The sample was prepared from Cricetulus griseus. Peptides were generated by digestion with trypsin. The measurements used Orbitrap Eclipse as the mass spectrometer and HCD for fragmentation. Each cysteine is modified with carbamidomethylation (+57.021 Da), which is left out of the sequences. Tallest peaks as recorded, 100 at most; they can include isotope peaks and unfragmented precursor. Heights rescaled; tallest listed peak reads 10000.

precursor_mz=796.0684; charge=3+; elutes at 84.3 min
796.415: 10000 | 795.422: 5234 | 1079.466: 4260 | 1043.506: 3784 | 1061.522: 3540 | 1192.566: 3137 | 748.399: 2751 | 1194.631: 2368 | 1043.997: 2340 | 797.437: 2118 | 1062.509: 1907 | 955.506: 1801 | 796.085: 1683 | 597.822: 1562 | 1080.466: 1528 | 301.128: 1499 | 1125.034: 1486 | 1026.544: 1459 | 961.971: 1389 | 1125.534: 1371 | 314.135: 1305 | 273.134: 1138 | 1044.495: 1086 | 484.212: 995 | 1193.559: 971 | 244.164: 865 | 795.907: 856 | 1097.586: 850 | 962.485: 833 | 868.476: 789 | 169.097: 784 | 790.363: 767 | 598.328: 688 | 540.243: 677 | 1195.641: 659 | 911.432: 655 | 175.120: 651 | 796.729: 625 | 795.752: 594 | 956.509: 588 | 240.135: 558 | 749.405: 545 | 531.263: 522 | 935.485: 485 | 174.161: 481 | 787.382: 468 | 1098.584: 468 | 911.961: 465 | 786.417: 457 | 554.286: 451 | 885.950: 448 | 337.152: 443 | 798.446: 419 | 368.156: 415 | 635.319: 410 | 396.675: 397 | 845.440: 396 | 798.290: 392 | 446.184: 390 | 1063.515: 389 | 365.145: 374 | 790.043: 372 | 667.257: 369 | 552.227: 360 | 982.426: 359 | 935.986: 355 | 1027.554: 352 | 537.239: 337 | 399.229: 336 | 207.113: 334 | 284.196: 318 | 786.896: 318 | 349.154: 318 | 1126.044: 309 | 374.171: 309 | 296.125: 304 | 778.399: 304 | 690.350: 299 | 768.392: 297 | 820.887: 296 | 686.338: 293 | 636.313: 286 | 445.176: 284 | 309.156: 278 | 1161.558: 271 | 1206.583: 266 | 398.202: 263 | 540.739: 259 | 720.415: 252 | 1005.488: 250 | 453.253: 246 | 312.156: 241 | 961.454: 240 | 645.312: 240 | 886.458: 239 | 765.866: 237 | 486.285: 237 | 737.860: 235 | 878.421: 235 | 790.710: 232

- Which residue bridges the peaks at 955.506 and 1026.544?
  The residue mass of alanine (A) is 71.037, which matches the gap of 71.038.

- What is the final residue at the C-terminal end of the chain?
  K, that is, lysine.

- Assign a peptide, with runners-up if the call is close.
  YRSEVLPTDMPAASAPDVIEPK - almost certain

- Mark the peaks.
  169.097 PA internal, 240.135 PAA internal, 244.164 y2, 296.125 PTD-H2O internal, 309.156 b5-H2O++, 312.156 PDV internal, 314.135 PTD internal, 398.202 PAASA internal, 399.229 y7++, 445.176 PTDM internal, 486.285 y4, 531.263 b9++, 597.822 y12++, 598.328 y12++ iso1, 635.319 b5, 636.313 b11-H2O++, 645.312 b11++, 748.399 b6, 749.405 b6 iso1, 845.440 b7, 868.476 y8, 955.506 y9, 956.509 y9 iso1, 1026.544 y10, 1027.554 y10 iso1, 1043.506 b9-H2O, 1061.522 b9, 1097.586 y11, 1098.584 y11 iso1, 1192.566 b10, 1194.631 y12, 1195.641 y12 iso1
Probably mixed in: FSGGYPALMDCMNK, charge 2, m/z 795.84; its peaks: 552.227 y4, 667.257 y5, 798.290 y6, 1079.466 y9